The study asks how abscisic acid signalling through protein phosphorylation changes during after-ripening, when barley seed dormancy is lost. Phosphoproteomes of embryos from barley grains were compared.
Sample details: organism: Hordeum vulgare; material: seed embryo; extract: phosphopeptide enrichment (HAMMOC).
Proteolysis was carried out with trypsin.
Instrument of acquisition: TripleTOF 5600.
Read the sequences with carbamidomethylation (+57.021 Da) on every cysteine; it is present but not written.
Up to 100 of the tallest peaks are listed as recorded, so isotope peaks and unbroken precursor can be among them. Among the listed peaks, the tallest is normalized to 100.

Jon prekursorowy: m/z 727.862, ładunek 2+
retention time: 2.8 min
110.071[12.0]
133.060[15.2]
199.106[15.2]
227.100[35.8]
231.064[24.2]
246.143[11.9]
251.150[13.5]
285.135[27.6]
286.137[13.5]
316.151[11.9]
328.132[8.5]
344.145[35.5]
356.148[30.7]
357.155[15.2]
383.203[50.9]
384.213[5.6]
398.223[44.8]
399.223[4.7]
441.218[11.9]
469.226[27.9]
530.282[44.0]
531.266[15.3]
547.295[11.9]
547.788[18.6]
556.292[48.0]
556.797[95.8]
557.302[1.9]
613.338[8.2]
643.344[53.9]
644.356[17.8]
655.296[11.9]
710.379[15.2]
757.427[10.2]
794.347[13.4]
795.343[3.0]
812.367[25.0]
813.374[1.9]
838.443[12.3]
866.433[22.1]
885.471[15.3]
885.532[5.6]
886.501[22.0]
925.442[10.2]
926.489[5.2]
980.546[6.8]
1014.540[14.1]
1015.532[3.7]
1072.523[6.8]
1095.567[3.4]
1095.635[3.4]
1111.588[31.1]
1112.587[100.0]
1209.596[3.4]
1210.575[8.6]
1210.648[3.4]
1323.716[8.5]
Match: DDLPEELIFHIN 0.99
Mods: none | Backbone bonds with an ion: 9 of 11 | Order not shown by the fragments: E6-L7
Fragment ions: imm H (110.071); y1 (133.060); int. PE-CO (199.106); int. PE (227.100); b2 (231.064); y2 (246.143); int. HI (251.150); int. FH (285.135); a3 (316.151); b3 (344.145); y3 (383.203); int. LPEE (469.226); y4 (530.282); y9-H2O^2 (547.295); y9-NH3^2 (547.788); y9^2 (556.292); y5 (643.344); b7-H2O (794.347); b7-H2O iso1 (795.343); b7 (812.367); b7 iso1 (813.374); y7 (885.471); b8 (925.442); y8 (1014.540); b9 (1072.523); y9 (1111.588); b10 (1209.596)